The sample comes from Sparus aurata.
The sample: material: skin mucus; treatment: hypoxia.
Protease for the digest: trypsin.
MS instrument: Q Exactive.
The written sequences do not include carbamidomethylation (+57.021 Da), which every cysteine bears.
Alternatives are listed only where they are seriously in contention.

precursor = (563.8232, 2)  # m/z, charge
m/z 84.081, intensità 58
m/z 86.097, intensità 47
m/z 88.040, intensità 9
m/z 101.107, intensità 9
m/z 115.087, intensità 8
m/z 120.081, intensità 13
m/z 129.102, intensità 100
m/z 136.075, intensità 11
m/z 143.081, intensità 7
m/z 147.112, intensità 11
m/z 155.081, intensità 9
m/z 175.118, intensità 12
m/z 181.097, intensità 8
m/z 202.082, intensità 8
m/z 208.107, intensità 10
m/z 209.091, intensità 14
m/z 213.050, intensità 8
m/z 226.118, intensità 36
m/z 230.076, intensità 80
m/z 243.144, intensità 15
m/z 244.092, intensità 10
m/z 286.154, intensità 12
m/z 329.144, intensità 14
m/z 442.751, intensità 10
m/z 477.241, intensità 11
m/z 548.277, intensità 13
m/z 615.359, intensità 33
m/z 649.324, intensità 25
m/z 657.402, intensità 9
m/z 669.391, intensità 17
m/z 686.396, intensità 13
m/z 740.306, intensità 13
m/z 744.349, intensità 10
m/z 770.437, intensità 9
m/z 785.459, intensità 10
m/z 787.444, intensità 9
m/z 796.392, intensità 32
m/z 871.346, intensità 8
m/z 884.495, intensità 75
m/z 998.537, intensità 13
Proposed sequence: KNPTAPFVPR
Confidence in the match: very high
Modifications: none; Chemical formula: C52H83N15O13; Calculated monoisotopic mass: 1125.6295 Da; Cleavages seen: 6 of 9; Precursor neutral mass: 1125.632 Da
Identified fragments: 84.081: immonium K-NH3, 101.107: a1, 120.081: immonium F, 175.118: y1, 226.118: b2-NH3, 243.144: b2, 442.751: y8++, 615.359: y5, 686.396: y6, 787.444: y7, 884.495: y8, 998.537: y9
Probable co-eluting peptide: DNVFTASAGSR (2+, m/z 562.77): 230.076: b2, 329.144: b3, 477.241: y5, 548.277: y6, 649.324: y7, 796.392: y8